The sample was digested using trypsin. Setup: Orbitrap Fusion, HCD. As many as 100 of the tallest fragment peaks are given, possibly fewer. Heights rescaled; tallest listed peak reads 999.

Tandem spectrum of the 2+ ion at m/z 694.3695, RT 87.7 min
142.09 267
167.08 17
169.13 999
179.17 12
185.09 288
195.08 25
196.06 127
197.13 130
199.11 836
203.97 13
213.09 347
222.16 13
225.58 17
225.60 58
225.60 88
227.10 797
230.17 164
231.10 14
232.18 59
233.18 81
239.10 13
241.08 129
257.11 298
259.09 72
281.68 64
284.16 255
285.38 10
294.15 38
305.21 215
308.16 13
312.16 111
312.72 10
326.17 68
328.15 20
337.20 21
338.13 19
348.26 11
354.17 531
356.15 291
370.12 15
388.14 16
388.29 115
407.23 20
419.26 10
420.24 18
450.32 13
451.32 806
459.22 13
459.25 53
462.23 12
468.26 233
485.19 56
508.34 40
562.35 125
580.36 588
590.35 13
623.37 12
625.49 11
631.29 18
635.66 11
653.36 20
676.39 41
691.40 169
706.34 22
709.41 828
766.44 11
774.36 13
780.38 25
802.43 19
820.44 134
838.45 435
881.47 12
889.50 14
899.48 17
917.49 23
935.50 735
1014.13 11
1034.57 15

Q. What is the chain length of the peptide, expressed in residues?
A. Residue count: 9.

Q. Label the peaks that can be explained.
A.
y1 451.32
y2 580.36
y3 709.41
y4 838.45
y5 935.50
y5^2+ 468.26
y6 1034.57
b1 142.09
b2 257.11
b3 354.17
y2-H2O 562.35
y3-H2O 691.40
y4-H2O 820.44
y5-H2O 917.49
y5-H2O^2+ 459.25
b2-H2O 239.10
a3 326.17
PV-CO internal 169.13
DP-CO internal 185.09
PV internal 197.13
PE-CO internal 199.11
DP internal 213.09
PE internal 227.10
EE-CO internal 231.10
EE-H2O internal 241.08
EE internal 259.09
DPV internal 312.16
PEE-H2O internal 338.13
PEE internal 356.15
EEE-H2O internal 370.12
EEE internal 388.14
PEEE internal 485.19
whole tag 305.21

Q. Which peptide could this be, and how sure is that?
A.
  (+42.01)-VDPVPEEEK(+304.21) [99%]